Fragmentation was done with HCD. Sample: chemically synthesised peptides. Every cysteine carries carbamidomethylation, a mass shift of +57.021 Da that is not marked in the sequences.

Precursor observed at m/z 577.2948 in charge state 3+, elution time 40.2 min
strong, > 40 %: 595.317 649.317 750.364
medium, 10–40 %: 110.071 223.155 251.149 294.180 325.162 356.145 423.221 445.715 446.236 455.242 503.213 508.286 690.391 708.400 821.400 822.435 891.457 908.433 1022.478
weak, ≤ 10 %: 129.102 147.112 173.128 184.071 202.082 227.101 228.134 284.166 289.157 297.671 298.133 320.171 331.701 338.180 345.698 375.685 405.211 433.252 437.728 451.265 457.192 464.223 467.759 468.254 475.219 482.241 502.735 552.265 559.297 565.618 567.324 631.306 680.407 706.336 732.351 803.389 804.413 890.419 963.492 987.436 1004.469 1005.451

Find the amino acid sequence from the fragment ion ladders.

The precursor's neutral mass is 1728.863 Da, given m/z 577.2948 and charge 3+.

For the y series, read from the C-terminus and start from water plus a proton (19.018):
y1 147.112: +128.094 = K
y2 294.180: +147.068 = F
y3 423.221: +129.041 = E
y4 552.265: +129.044 = E
y5 649.317: +97.052 = P
y6 750.364: +101.047 = T
y7 821.400: +71.036 = A
y8 908.433: +87.033 = S
y9 1022.478: +114.045 = N
Spacing between the final y ion and MH+: 707.39 = a gap of unknown composition

With a proton (1.007) as the starting point, the b ladder from the N-terminus reads:
b2 251.149: +250.142 = maybe H + L/I; order not shown
b3 338.180: +87.031 = S
b4 451.265: +113.085 = L/I
b5 508.286: +57.021 = G
b6 595.317: +87.031 = S
b7 708.400: +113.083 = L/I

These steps get as far as [gap 250.142]SLGSLNSATPEEFK, leaving the gaps open. Leu and Ile weigh the same, so both are written L.

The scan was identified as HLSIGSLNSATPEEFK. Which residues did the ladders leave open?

HL accounts for the 250.142 gap (calc. 250.143).
The peptide's calculated mass is 1728.868 Da.

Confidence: 0.99
What each peak is: y(1) at 147.11; y(2) at 294.18; y(3) at 423.22; y(4) at 552.27; y(5) at 649.32; y(5)^2 at 325.16; y(6) at 750.36; y(6)^2 at 375.69; y(7) at 821.40; y(8) at 908.43; y(9) at 1022.48; b(2) at 251.15; b(3) at 338.18; b(4) at 451.27; b(5) at 508.29; b(6) at 595.32; b(7) at 708.40; b(9)^2 at 455.24; y(1)-H2O at 129.10; y(3)-H2O at 405.21; y(5)-H2O at 631.31; y(6)-H2O at 732.35; y(7)-H2O at 803.39; y(8)-H2O at 890.42; y(8)-H2O^2 at 445.72; y(9)-H2O at 1004.47; y(9)-NH3 at 1005.45; y(9)-H2O^2 at 502.74; b(3)-H2O at 320.17; b(4)-H2O at 433.25; b(6)-H2O^2 at 289.16; b(7)-H2O at 690.39; b(7)-H2O^2 at 345.70; b(9)-H2O at 891.46; b(9)-H2O^2 at 446.24; b(10)-NH3 at 963.49; a(2) at 223.16; a(6) at 567.32; a(7) at 680.41; int. NS-H2O at 184.07; int. NS at 202.08; int. PE at 227.10; int. LN at 228.13; int. PEE at 356.15; int. TPEE at 457.19; int. PEEF at 503.21; imm H at 110.07